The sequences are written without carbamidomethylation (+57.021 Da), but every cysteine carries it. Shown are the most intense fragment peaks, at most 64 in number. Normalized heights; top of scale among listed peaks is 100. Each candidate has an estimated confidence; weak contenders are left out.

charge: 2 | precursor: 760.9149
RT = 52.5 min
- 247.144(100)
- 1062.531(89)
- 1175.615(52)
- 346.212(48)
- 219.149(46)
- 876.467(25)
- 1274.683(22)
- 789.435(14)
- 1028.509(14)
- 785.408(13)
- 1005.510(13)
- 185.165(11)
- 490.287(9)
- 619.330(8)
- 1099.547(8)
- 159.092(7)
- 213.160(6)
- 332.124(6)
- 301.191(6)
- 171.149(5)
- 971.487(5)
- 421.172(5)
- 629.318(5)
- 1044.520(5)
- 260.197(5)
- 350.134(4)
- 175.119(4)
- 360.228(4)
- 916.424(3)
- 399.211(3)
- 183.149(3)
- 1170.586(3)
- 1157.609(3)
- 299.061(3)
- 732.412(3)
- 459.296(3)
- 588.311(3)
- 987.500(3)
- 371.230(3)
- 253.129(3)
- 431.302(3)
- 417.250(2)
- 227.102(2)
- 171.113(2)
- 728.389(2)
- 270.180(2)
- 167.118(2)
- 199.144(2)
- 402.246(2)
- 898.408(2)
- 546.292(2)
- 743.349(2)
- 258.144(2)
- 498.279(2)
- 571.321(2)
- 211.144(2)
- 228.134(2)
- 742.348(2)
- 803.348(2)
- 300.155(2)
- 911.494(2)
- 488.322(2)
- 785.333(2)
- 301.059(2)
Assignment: VFVLGESGIETELK
Assignment confidence: 0.99
Also possible: none in contention
Monoisotopic mass: 1519.8134 Da | Precursor mass error: +1.2 ppm | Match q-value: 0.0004 | Precursor neutral mass: 1519.815 Da
Assignments:
260.197 y2
490.287 y4
619.330 y5
732.412 y6
789.435 y7
876.467 y8
1005.510 y9
1062.531 y10
1175.615 y11
588.311 y11++
1274.683 y12
247.144 b2
346.212 b3
459.296 b4
371.230 y3-H2O
987.500 y9-H2O
1044.520 y10-H2O
1157.609 y11-H2O
219.149 a2
431.302 a4
171.113 int(LG)
185.165 int(VL-CO)
213.160 int(VL)
258.144 int(SGI)
270.180 int(VLG)
300.155 int(LGE)
360.228 int(FVL)
417.250 int(FVLG)
Likely interfering peptide: DSFAAGWGVMVSHR (2+), giving y1 175.119, b3 350.134, y3 399.211, b4 421.172, y4 498.279, y5 629.318, y6 728.389, y7 785.408, y8 971.487, y9 1028.509, y10 1099.547, y11 1170.586

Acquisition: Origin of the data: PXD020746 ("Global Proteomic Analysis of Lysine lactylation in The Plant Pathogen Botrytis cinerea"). Sample conditions: organism: Botrytis cinerea; strain: B05.10; material: mycelium; genotype: wild type; medium: YEPD; extract: anti-lactyllysine enriched tryptic peptides. Proteolysis: trypsin. MS2 spectra: HCD, acquired on Q Exactive HF.